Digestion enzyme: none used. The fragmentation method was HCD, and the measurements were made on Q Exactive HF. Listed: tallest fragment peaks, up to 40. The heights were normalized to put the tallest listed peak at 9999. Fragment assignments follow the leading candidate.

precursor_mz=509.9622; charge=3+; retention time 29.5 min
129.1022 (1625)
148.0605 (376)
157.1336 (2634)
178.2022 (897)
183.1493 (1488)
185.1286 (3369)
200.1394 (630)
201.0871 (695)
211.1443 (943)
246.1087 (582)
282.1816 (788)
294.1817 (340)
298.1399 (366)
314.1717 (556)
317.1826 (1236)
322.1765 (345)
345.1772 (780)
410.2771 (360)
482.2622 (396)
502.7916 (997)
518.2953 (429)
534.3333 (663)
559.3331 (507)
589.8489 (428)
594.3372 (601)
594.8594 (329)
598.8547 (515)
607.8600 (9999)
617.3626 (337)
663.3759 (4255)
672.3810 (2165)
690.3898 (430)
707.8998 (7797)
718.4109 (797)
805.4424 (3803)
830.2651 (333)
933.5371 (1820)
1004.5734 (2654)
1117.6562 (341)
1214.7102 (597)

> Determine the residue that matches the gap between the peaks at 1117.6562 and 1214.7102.
The difference is 97.0540, which corresponds to proline (P), residue mass 97.0528.

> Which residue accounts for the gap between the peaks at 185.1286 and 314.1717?
Here the gap is 129.0431, a match for glutamate (E) with its residue mass of 129.0426.

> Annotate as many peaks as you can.
y_1 148.06 | a_2 157.13 | internal PI-CO 183.15 | b_2 185.13 | internal AK 200.14 | internal AE 201.09 | internal PI 211.14 | internal PIA 282.18 | internal AEP 298.14 | b_3 314.17 | internal KST 317.18 | internal PIAK 410.28 | y_9++ 502.79 | y_4 518.30 | y_10++ 559.33 | y_11-H2O++ 598.85 | y_11++ 607.86 | y_5 617.36 | y_12-H2O++ 663.38 | y_12++ 672.38 | y_13++ 707.90 | y_6 718.41 | y_7 805.44 | y_8 933.54 | y_9 1004.57 | y_10 1117.66 | y_11 1214.71

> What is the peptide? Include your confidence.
{"IAEPIAKSTVRTIE": 0.99}

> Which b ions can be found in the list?
b2 and b3.